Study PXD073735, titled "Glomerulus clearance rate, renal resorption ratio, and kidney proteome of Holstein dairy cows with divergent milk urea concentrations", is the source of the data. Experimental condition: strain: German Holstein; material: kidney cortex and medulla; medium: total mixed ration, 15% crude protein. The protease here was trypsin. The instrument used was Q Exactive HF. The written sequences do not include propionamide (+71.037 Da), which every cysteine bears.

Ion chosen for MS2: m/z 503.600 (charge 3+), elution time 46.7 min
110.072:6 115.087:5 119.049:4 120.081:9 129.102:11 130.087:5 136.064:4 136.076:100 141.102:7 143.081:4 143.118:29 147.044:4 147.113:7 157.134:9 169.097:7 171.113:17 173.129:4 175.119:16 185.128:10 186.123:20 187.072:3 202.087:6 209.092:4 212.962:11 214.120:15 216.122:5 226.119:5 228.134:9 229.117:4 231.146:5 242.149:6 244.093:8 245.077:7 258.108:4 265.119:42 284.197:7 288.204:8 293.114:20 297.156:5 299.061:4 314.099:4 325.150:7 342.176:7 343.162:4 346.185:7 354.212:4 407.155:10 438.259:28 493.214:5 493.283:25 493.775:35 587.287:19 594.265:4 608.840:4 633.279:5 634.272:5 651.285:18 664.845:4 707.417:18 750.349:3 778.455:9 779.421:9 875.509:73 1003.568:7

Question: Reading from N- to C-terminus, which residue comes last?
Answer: Arginine, symbol R.

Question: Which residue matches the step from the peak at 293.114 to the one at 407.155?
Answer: Spacing 114.041 -> asparagine (N), residue mass 114.043.

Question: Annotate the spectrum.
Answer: 136.076 imm. Y, 875.509 y8, 265.119 a2, 493.775 y9-NH3(2+), 438.259 y8(2+), 493.283 y9-H2O(2+), 186.123 int(NV-CO), 293.114 b2, 707.417 y6, 175.119 y1, 214.120 int(NV), 407.155 b3, 778.455 y7, 228.134 int(VQ), 120.081 imm. F, 288.204 y2, 244.093 int(EN), 325.150 int(ENV-H2O), 342.176 int(NVQ), 169.097 int(PA), 1003.568 y9, 141.102 int(PA-CO), 634.272 b5, 297.156 int(QPA), 226.119 int(QP), 608.840 y11(2+), 343.162 int(ENV), 354.212 y6(2+), 664.845 y12-NH3(2+)

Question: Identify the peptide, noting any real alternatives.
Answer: YENVQPAGSFKIR
Estimated probability: 99%

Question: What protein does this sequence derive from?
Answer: L-serine deaminase (SDSL, A5PKH5), residues 38 to 50.